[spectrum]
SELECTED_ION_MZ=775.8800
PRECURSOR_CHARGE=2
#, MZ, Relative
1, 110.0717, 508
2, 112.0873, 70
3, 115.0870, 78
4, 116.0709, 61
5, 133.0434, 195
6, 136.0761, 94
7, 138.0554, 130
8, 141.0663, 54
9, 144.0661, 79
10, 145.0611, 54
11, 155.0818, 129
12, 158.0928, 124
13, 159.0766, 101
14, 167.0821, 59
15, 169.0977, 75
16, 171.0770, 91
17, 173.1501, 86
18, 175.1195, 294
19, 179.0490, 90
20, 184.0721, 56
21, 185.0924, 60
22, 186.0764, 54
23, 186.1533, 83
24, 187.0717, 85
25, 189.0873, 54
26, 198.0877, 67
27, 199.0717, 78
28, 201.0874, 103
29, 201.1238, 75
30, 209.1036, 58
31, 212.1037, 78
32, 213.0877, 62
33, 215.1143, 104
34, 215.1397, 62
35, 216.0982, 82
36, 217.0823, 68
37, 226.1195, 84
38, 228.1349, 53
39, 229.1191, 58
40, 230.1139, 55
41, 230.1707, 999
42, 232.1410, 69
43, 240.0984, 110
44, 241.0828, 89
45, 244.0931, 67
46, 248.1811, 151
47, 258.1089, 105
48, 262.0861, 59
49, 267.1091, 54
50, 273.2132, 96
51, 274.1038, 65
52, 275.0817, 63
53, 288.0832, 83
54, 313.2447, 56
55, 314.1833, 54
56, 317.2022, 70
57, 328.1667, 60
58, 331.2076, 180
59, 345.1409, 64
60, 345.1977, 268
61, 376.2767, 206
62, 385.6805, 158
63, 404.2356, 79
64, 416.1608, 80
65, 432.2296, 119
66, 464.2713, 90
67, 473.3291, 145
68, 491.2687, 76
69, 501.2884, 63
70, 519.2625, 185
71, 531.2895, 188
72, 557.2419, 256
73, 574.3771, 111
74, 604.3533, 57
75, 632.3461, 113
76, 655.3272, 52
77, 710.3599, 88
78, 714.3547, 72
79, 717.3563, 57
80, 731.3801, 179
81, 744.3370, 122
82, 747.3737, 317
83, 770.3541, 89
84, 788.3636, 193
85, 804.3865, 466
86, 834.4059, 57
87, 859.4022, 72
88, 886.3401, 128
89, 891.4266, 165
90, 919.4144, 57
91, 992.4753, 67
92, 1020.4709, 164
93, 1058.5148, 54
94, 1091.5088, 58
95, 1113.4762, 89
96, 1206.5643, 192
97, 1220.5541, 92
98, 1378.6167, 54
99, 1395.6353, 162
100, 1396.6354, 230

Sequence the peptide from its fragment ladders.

Charge 2+ and m/z 775.8800 put the neutral mass of the precursor at 1549.745 Da.

y ions: C-terminus first, starting mass water plus a proton (19.018):
y1 175.1195: +156.1017 = R
y2 232.1410: +57.0215 = G
y3 331.2076: +99.0666 = V
y5 531.2895: +200.0819 = a gap, perhaps A + E
y(n) 717.3563: +186.0668 = a gap, perhaps W, or A + D, or E + G
y(n) 804.3865: +87.0302 = S
y(n) 919.4144: +115.0279 = D
y(n) 1206.5643: +287.1499 = a gap, perhaps M + R
The gap from the last y ion to the whole peptide (MH+) is 344.19, which corresponds to maybe D, after taking off the terminal +229.16

Beginning at a proton (1.007), read the b ions from the N-terminus:
b1 345.1977: +344.1904 = maybe D, after taking off the terminal +229.16
b2 432.2296: +87.0319 = S
b3 519.2625: +87.0329 = S
b4 632.3461: +113.0836 = L/I
b5 747.3737: +115.0276 = D
b6 834.4059: +87.0322 = S
b7 891.4266: +57.0207 = G
b8 1020.4709: +129.0443 = E
b9 1091.5088: +71.0379 = A
b10 1220.5541: +129.0453 = E
Subtracting water and the last b ion from MH+: 312.19 = maybe R + R

Together the steps give [344.1904]SSLDSGEAEVGR, with each open stretch written as its mass. Leu and Ile weigh the same, so both are written L.

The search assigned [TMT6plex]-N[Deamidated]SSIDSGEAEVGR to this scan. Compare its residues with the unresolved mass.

[TMT6plex]-N[Deamidated] weighs 344.190, for the gap of 344.1904.
Total: 1549.742 Da calculated, 1549.745 Da from the precursor.

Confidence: 0.99
Identified fragments: {"Imm-R-NH3": 112.09, "y1-NH3": 158.09, "y1": 175.12, "y2-NH3": 215.11, "intact tag": 230.17, "y2": 232.14, "internal GEA-H2O": 240.10, "internal GEA": 258.11, "internal SGE": 274.10, "y3-NH3": 314.18, "a1": 317.20, "y3": 331.21, "internal SGEA": 345.14, "b1": 345.20, "a2": 404.24, "b2": 432.23, "a3": 491.27, "b3": 519.26, "y5": 531.29, "a4": 604.35, "b4": 632.35, "y7": 717.36, "b5": 747.37, "y8": 804.39, "b6": 834.41, "b7": 891.43, "y9": 919.41, "a8": 992.48, "b8": 1020.47, "b9": 1091.51, "y12": 1206.56, "b10": 1220.55}